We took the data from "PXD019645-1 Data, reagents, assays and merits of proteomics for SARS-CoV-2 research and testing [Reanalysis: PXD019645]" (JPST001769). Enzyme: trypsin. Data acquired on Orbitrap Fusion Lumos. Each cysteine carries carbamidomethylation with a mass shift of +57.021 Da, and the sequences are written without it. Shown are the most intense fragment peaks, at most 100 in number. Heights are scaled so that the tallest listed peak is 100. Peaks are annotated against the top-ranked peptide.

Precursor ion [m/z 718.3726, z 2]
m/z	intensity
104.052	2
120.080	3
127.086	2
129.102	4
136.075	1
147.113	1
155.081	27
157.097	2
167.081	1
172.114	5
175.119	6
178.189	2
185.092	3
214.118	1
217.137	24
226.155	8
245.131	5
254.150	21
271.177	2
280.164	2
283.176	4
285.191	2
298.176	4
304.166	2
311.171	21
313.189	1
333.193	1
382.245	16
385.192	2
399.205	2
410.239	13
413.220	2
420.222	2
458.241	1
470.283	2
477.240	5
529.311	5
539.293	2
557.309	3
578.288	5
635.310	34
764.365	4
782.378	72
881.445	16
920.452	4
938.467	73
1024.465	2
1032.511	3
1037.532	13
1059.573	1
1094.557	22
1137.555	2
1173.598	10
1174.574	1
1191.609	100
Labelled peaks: [(104.052, "M immonium"), (120.080, "F immonium"), (127.086, "int PG-28"), (129.102, "int GV-28"), (155.081, "int PG"), (157.097, "int GV"), (175.119, "y1"), (214.118, "int GVG"), (217.137, "a2"), (245.131, "b2"), (254.150, "int PGV"), (304.166, "int GVF"), (311.171, "int PGVG"), (313.189, "int GVGV"), (399.205, "b4"), (410.239, "int PGVGV"), (420.222, "y4"), (477.240, "y5"), (557.309, "int PGVGVF"), (578.288, "y6"), (635.310, "y7"), (764.365, "y8-18"), (782.378, "y8"), (881.445, "y9"), (920.452, "y10-18"), (938.467, "y10"), (1037.532, "y11"), (1094.557, "y12"), (1173.598, "y13-18"), (1174.574, "y13-17"), (1191.609, "y13")]
Candidates:
1. MLPGVGVFGTGSSAR | firm
PTMs: none; Calculated mass: 1434.7289 Da; Precursor error: +1.2 ppm; Explained intensity: 87%; Backbone bonds with an ion: 11 of 14; Precursor neutral mass: 1434.731 Da